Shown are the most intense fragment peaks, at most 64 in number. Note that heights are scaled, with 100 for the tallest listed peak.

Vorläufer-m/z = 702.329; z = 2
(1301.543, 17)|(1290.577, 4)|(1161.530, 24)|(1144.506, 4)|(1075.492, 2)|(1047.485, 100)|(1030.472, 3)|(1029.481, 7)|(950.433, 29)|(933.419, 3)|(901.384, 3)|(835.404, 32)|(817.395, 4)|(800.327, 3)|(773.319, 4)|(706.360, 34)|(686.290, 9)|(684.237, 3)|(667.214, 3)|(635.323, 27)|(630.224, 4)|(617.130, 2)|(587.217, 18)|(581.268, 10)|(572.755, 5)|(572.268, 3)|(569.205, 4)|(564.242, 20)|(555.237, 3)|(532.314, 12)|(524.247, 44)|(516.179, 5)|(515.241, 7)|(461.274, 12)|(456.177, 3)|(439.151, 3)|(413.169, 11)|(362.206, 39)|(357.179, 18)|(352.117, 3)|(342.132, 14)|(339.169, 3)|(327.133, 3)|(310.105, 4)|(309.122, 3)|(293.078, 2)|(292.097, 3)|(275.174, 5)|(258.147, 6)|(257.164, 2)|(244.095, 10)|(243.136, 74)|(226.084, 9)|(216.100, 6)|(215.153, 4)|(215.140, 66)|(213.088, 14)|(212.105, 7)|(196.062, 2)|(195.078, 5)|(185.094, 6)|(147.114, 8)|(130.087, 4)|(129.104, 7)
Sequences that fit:
  LENPDEACAVSQK: 99%
PTMs: none; Molecular formula: C57H94N16O23S; Matched intensity: 86%; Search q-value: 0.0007; Precursor neutral mass: 1402.643 Da; Residues the ladder does not order: none
Peak identities:
(1301.543, 17) = ?|(1290.577, 4) = y12|(1161.530, 24) = y11|(1144.506, 4) = y11-NH3|(1075.492, 2) = ?|(1047.485, 100) = y10|(1030.472, 3) = ?|(1029.481, 7) = y10-H2O|(950.433, 29) = y9|(933.419, 3) = ?|(901.384, 3) = ?|(835.404, 32) = y8|(817.395, 4) = y8-H2O|(800.327, 3) = ?|(773.319, 4) = ?|(706.360, 34) = y7|(686.290, 9) = ?|(684.237, 3) = ?|(667.214, 3) = ?|(635.323, 27) = y6|(630.224, 4) = ?|(617.130, 2) = ?|(587.217, 18) = PDEACA internal|(581.268, 10) = y11++|(572.755, 5) = y11-NH3++|(572.268, 3) = y11-H2O++|(569.205, 4) = ?|(564.242, 20) = ?|(555.237, 3) = ?|(532.314, 12) = y5|(524.247, 44) = y10++|(516.179, 5) = PDEAC internal|(515.241, 7) = y10-H2O++|(461.274, 12) = y4|(456.177, 3) = ENPD internal|(439.151, 3) = ?|(413.169, 11) = PDEA internal|(362.206, 39) = y3|(357.179, 18) = b3|(352.117, 3) = ?|(342.132, 14) = PDE internal|(339.169, 3) = b3-H2O|(327.133, 3) = NPD internal|(310.105, 4) = ?|(309.122, 3) = ?|(293.078, 2) = ?|(292.097, 3) = ?|(275.174, 5) = y2|(258.147, 6) = y2-NH3|(257.164, 2) = y2-H2O|(244.095, 10) = EN internal|(243.136, 74) = b2|(226.084, 9) = EN-H2O internal|(216.100, 6) = SQ internal|(215.153, 4) = ?|(215.140, 66) = a2|(213.088, 14) = PD internal|(212.105, 7) = NP internal|(196.062, 2) = ?|(195.078, 5) = ?|(185.094, 6) = PD-CO internal|(147.114, 8) = y1|(130.087, 4) = y1-NH3|(129.104, 7) = y1-H2O

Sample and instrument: Protease for the digest: trypsin. Fragment spectra were generated by HCD and measured on Orbitrap Exploris 480.